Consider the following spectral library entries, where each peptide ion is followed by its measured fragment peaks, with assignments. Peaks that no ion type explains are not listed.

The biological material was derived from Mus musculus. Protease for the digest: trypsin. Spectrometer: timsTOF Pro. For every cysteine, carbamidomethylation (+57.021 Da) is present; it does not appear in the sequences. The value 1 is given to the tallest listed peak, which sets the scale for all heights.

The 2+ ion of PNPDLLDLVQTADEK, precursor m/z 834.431
- 406.175 / 0.013 <b(4)-H2O>
- 424.185 / 0.019 <b(4)>
- 520.238 / 0.010 <b(5)-NH3>
- 537.265 / 0.020 <b(5)>
- 563.267 / 0.016 <y(5)>
- 650.351 / 0.029 <b(6)>
- 691.323 / 0.035 <y(6)>
- 790.397 / 0.028 <y(7)>
- 825.421 / 0.018 <prec-H2O 2+>
- 903.477 / 0.025 <y(8)>
- 1018.503 / 0.051 <y(9)>
- 1131.589 / 0.026 <y(10)>
- 1456.755 / 0.219 <y(13)>
- 1570.792 / 0.033 <y(14)>
- 1667.848 / 1.000 <prec>
Probability: 99%